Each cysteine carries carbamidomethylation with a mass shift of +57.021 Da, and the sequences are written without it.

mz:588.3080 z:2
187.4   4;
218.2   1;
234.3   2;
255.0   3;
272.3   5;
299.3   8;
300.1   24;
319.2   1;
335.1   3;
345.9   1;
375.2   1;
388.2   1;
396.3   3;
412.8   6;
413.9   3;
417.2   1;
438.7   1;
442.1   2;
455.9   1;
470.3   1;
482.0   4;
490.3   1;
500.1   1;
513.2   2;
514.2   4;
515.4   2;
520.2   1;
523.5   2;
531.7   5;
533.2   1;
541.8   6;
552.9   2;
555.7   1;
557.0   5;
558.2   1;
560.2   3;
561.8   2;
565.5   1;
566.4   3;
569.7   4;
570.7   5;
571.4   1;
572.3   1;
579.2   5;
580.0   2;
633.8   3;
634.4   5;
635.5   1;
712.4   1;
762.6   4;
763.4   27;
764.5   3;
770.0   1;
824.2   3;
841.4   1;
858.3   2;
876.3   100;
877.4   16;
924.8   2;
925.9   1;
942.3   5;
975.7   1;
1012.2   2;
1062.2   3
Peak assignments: 876.3: y8; 763.4: y7; 300.1: b2; 877.4: y8 M+1; 531.7: y9²⁺; 942.3: b8; 579.2: parent-H2O²⁺; 514.2: a4; 824.2: b7-NH3; 1062.2: y9; 764.5: y7 M+1; 335.1: y3
Putative IDs:
  LWIENNATSK (almost certain)
PTMs: none; Elemental formula: C52H82N14O17; Error: +2.7 ppm; Explained intensity: 62%; Source protein: site-specific DNA-methyltransferase (adenine-specific) (C8U37_11466, A0A2T5IHK9); Species: Trichococcus patagoniensis

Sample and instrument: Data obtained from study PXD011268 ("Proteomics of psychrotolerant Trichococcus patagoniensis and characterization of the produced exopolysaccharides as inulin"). The sample material stems from Trichococcus patagoniensis. Sample conditions: strain: DSM 18806T; material: cells; treatment: growth at 30 °C; extract: French press lysate, in-gel tryptic digest; fraction: gel slice d. The digesting enzyme was trypsin. Spectra were acquired by CID fragmentation; the instrument was LTQ Orbitrap. MS2 resolution: low (0.5 m/z tolerance).